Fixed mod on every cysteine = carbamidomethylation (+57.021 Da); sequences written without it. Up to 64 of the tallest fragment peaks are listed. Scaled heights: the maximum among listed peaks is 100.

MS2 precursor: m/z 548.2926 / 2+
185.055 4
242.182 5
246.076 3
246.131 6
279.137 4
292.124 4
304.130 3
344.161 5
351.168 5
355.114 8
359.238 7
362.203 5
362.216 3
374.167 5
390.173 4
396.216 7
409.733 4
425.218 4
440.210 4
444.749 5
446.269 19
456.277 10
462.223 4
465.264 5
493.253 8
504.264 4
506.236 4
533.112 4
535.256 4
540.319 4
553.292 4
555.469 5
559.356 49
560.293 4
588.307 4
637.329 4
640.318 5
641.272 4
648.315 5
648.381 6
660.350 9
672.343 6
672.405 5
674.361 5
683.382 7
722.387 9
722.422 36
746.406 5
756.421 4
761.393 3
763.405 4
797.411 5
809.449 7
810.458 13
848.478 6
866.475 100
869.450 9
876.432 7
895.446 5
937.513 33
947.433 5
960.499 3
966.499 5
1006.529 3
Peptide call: ASAGSYISALR
Confidence in the match: 99%
PTMs: none
Formula: C47H78N14O16
Calculated monoisotopic mass: 1094.5720 Da
Intensity explained: 51%
Backbone bonds with an ion: 7 of 10
Organism: Homo sapiens
Observed mass: 1094.571 Da
Residues the ladder does not order: A1-S2, A9-R11
Identified fragments:
185.055 4 n/a
242.182 5 n/a
246.076 3 n/a
246.131 6 n/a
279.137 4 n/a
292.124 4 n/a
304.130 3 n/a
344.161 5 n/a
351.168 5 n/a
355.114 8 n/a
359.238 7 y3
362.203 5 n/a
362.216 3 n/a
374.167 5 b5
390.173 4 n/a
396.216 7 y7-H2O++
409.733 4 n/a
425.218 4 n/a
440.210 4 n/a
444.749 5 n/a
446.269 19 y4
456.277 10 n/a
462.223 4 n/a
465.264 5 n/a
493.253 8 n/a
504.264 4 y10-NH3++
506.236 4 n/a
533.112 4 n/a
535.256 4 n/a
540.319 4 n/a
553.292 4 n/a
555.469 5 n/a
559.356 49 y5
560.293 4 n/a
588.307 4 n/a
637.329 4 n/a
640.318 5 n/a
641.272 4 n/a
648.315 5 n/a
648.381 6 n/a
660.350 9 n/a
672.343 6 n/a
672.405 5 n/a
674.361 5 n/a
683.382 7 n/a
722.387 9 n/a
722.422 36 y6
746.406 5 n/a
756.421 4 n/a
761.393 3 n/a
763.405 4 n/a
797.411 5 n/a
809.449 7 y7
810.458 13 n/a
848.478 6 y8-H2O
866.475 100 y8
869.450 9 n/a
876.432 7 n/a
895.446 5 n/a
937.513 33 y9
947.433 5 n/a
960.499 3 n/a
966.499 5 n/a
1006.529 3 y10-H2O

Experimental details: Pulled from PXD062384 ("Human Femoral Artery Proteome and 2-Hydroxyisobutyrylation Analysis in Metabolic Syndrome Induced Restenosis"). The specimen is from Homo sapiens. Protease used: trypsin. Tandem mass spectra were obtained on timsTOF Pro. Fragment m/z values are singly charged equivalents where a charge could be assigned, and as recorded otherwise.